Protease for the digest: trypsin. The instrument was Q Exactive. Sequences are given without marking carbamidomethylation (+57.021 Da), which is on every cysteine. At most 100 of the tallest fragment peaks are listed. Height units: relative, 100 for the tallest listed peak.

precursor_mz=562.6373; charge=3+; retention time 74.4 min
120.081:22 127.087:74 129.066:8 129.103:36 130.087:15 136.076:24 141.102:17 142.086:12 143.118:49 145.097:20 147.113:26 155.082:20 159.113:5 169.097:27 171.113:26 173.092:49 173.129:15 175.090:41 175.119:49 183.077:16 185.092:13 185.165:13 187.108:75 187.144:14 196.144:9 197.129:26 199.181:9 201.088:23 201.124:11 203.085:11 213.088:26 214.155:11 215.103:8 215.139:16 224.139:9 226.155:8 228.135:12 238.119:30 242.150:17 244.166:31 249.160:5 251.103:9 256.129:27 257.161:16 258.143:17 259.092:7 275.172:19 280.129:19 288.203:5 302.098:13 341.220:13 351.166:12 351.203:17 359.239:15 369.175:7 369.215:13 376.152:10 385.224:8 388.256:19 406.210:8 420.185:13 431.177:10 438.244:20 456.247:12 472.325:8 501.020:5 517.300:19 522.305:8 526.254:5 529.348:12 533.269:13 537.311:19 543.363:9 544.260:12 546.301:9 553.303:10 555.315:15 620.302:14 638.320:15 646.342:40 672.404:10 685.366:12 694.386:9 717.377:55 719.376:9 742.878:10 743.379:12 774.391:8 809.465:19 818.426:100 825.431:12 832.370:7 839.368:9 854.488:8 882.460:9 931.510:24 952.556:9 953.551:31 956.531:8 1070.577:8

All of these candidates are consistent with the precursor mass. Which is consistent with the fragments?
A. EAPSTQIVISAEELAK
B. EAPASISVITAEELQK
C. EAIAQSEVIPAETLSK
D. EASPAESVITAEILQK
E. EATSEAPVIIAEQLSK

EAPASISVITAEELQK, candidate B. b and y ions with a match: 2 for A, 10 for B, 2 for C, 4 for D and 2 for E.

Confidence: 99%
Peaks accounted for:
y(1)-H2O: 129.103
y(1)-NH3: 130.087
y(1): 147.113
a(2): 173.092
b(2)-H2O: 183.077
b(2): 201.088
internal PAS-H2O: 238.119
internal PAS: 256.129
y(2)-H2O: 257.161
y(2)-NH3: 258.143
y(2): 275.172
b(3)-H2O: 280.129
b(4)-H2O: 351.166
b(4): 369.175
internal PASI: 369.215
y(3): 388.256
internal TAEE: 431.177
internal PASIS: 456.247
y(4): 517.300
internal PASISV: 555.315
b(7)-H2O: 638.320
y(5): 646.342
y(6): 717.377
y(7): 818.426
y(8): 931.510